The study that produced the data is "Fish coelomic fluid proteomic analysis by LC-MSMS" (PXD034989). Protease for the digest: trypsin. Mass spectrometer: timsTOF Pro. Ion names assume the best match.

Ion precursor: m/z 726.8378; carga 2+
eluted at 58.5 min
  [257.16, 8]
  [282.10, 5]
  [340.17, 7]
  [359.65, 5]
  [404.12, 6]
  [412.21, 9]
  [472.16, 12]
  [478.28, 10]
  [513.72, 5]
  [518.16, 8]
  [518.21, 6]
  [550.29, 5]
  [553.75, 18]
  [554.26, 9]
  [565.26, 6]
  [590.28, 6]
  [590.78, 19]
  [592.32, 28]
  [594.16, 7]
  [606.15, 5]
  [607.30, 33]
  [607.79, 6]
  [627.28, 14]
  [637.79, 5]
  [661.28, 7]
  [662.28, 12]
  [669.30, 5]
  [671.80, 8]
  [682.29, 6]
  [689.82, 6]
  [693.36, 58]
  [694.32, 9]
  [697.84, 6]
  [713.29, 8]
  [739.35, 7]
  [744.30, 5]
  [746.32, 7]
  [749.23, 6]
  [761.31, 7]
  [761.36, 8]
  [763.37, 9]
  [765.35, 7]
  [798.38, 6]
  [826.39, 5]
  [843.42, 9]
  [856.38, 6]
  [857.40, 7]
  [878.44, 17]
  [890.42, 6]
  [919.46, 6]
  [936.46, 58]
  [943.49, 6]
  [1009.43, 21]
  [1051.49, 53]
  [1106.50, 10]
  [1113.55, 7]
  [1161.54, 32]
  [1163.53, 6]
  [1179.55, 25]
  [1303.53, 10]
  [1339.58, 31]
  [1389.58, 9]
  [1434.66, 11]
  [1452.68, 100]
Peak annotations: 592.32 = y5 | 693.36 = y6 +T | 936.46 = y8 +GW | 1051.49 = y9 +D | 1179.55 = y10 +Q | 590.28 = y10++ | 1339.58 = y11 +C[+57.0215] | 257.16 = y2-NH3 | 1161.54 = y10-H2O | 661.28 = y11-H2O++ | 404.12 = int C[+57.0215]QD
Assignment: LC[+57.0215]QDGWTNFGVR, 0.99
Monoisotopic mass: 1451.6616 Da; Share of listed intensity explained: 36%; Backbone bonds with an ion: 6 of 11; Neutral mass: 1451.661 Da